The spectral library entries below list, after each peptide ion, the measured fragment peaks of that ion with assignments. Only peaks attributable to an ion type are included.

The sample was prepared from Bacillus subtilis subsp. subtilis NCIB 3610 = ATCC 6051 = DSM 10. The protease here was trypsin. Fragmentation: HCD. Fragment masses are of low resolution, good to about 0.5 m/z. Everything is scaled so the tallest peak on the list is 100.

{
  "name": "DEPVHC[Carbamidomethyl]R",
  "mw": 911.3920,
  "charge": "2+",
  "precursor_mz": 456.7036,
  "peaks": [[217.10, 31, "a2"], [245.09, 16, "b2"], [286.27, 4, "y4²⁺"], [334.82, 100, "y5²⁺ or y2"], [342.14, 4, "b3"], [390.29, 18, "y6-H2O²⁺"], [447.63, 4, "parent-H2O²⁺"], [472.18, 43, "y3"], [473.14, 6, "y3 13C"], [571.14, 17, "y4"], [572.07, 4, "y4 13C"], [668.24, 57, "y5"], [669.28, 12, "y5 13C"]]
}
Match probability: 98%